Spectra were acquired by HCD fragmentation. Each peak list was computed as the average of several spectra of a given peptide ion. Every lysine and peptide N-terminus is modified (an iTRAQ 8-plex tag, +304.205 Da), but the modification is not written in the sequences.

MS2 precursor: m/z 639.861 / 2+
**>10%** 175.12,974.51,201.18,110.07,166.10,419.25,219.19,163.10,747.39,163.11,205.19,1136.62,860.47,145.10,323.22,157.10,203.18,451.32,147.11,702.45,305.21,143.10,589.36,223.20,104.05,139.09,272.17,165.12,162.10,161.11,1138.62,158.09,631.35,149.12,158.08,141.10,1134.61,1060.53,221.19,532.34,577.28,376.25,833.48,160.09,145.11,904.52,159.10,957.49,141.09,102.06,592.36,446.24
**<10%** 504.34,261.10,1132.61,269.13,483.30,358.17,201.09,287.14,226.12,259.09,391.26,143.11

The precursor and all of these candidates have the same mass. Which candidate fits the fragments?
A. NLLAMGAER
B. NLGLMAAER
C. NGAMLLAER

Option B, NLGLMAAER.

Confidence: almost certain
Peak assignments: {"175.12": "y1", "419.25": "b1", "747.39": "y7", "860.47": "y8", "702.45": "b4", "305.21": "intact tag", "589.36": "b3", "104.05": "M immonium", "158.09": "y1-NH3", "631.35": "p-NH3²⁺", "532.34": "b2", "577.28": "y5", "833.48": "b5", "904.52": "b6", "102.06": "E immonium", "446.24": "y4", "504.34": "a2", "358.17": "y3-NH3", "287.14": "y2-NH3", "391.26": "a1"}